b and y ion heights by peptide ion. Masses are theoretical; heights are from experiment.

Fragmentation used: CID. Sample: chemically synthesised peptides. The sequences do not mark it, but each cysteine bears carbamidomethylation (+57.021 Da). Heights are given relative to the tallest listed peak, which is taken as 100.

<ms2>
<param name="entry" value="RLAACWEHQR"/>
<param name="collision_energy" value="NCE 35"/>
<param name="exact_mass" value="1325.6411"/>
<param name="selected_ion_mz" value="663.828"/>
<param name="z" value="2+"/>
<MZ>270.19 286.65 303.18 341.23 378.18 379.69 412.27 440.24 444.21 458.20 493.72 512.74 529.24 569.28 572.30 576.77 585.78 755.36 758.38 887.42 915.39 986.43 1024.48 1057.46 1152.54 1170.55</MZ>
<y>2 7 7 3 2 1 6 100 3 2 3 17 11 15 13 50 31 14 10 95 9 9 20 20 41 32</y>
<assignment>"b2" "b5++" "y2" "b3" "y5++" "b6++" "b4" "y3" "b7++" "y6++" "y7++" "b8++" "y8++" "y4" "b5" "b9++" "y9++" "y5" "b6" "b7" "y6" "y7" "b8" "y8" "b9" "y9"</assignment>
</ms2>

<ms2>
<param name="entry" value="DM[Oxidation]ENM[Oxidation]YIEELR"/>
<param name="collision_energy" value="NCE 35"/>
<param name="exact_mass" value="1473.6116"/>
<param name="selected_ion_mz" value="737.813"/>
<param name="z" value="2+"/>
<MZ>263.07 288.20 392.11 417.25 506.16 542.26 546.29 606.78 653.19 659.37 680.30 816.25 822.44 929.34 969.47 1058.38 1083.51 1187.42 1212.56 1300.51</MZ>
<y>9 20 9 36 6 1 100 5 21 37 10 16 42 41 22 16 32 12 45 15</y>
<assignment>"b2" "y2" "b3" "y3" "b4" "y8++" "y4" "y9++" "b5" "y5" "y10++" "b6" "y6" "b7" "y7" "b8" "y8" "b9" "y9" "b10"</assignment>
</ms2>

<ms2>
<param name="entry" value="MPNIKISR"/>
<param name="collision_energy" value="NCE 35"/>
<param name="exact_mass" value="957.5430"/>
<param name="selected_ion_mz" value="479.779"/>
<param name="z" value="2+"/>
<MZ>175.12 229.10 262.15 308.71 343.14 365.73 375.24 414.26 456.23 503.33 584.32 616.41 697.41 730.46 784.44 827.51</MZ>
<y>3 4 4 1 9 31 14 100 12 36 3 18 2 20 2 18</y>
<assignment>"y1" "b2" "y2" "y5++" "b3" "y6++" "y3" "y7++" "b4" "y4" "b5" "y5" "b6" "y6" "b7" "y7"</assignment>
</ms2>

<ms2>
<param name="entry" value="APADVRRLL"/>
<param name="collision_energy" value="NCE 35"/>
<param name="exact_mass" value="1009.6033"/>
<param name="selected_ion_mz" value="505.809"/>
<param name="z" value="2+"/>
<MZ>169.10 240.13 328.73 355.16 383.72 386.25 401.29 421.76 440.26 470.29 610.33 656.46 771.48</MZ>
<y>2 2 100 11 13 8 6 2 18 11 2 10 2</y>
<assignment>"b2" "b3" "y5++" "b4" "b7++" "y6++" "y3" "y7++" "b8++" "y8++" "b6" "y5" "y6"</assignment>
</ms2>

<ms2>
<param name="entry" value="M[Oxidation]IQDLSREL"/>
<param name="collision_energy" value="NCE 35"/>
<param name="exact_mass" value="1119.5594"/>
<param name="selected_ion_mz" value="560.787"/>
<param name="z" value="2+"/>
<MZ>261.14 389.19 417.25 430.73 487.27 495.24 504.28 617.36 704.33 732.39 860.45 973.53 989.47</MZ>
<y>23 21 23 11 6 100 82 41 9 44 81 1 8</y>
<assignment>"y2" "b3" "y3" "y7++" "y8++" "b8++" "y4" "y5" "b6" "y6" "y7" "y8" "b8"</assignment>
</ms2>

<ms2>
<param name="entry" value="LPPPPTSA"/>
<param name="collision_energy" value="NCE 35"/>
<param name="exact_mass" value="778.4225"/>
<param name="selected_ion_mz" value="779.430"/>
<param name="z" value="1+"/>
<MZ>375.19 405.25 472.24 569.29 666.35 690.38</MZ>
<y>3 1 13 100 21 2</y>
<assignment>"y4" "b4" "y5" "y6" "y7" "b7"</assignment>
</ms2>